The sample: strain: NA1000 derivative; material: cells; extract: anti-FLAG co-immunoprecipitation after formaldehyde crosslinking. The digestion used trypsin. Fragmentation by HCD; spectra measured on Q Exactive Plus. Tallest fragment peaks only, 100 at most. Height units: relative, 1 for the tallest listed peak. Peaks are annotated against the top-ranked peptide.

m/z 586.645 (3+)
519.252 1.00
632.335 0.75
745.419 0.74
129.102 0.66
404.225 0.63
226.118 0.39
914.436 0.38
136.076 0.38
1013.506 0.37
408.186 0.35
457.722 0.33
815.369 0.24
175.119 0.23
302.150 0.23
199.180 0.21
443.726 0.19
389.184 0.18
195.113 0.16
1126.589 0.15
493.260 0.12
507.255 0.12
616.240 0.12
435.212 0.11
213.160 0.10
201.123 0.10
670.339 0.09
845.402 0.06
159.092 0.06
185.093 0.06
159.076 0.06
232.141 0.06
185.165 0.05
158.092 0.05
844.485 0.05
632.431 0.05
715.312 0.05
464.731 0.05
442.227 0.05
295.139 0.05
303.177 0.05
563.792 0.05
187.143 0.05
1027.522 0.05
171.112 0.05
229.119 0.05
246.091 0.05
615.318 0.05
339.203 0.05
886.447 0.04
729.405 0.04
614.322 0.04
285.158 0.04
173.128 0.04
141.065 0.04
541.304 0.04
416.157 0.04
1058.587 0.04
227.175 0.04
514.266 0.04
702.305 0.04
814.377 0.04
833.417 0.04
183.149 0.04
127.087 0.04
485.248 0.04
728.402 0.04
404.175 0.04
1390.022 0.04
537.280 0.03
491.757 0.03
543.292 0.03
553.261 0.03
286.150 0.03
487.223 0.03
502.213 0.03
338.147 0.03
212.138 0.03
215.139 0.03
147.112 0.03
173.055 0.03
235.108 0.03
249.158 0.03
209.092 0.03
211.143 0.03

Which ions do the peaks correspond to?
[(175.119, "y1 +R"), (232.141, "y2 +G"), (303.177, "y3 +A"), (404.225, "y4 +T"), (519.252, "y5 +D"), (632.335, "y6 +I"), (745.419, "y7 +L"), (844.485, "y8 +V"), (1058.587, "y10 +DV"), (537.280, "b5"), (815.369, "b7 +YD"), (408.186, "b7 2+"), (914.436, "b8 +V"), (457.722, "b8 2+"), (1013.506, "b9 +V"), (507.255, "b9 2+"), (1126.589, "b10 +L"), (563.792, "b10 2+"), (158.092, "y1-NH3"), (286.150, "y3-NH3"), (614.322, "y6-H2O"), (127.087, "b3-H2O 2+"), (886.447, "a8"), (185.165, "internal-VL-CO"), (199.180, "internal-LI-CO"), (201.123, "internal-ID-CO"), (213.160, "internal-VL"), (227.175, "internal-LI"), (229.119, "internal-ID"), (338.147, "internal-AEH"), (416.157, "internal-HYD"), (136.076, "Y immonium")]

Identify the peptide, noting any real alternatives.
{"AKAEHYDVVLIDTAGR": "highly likely"}

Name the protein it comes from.
Signal recognition particle receptor FtsY (ftsY, A0A0H3CEE0), residues 187 to 202.

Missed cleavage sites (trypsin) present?
The count is 1, after K2.

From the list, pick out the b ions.
b5, b7, b8, b9 and b10.

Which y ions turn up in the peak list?
y1, y2, y3, y4, y5, y6, y7, y8 and y10.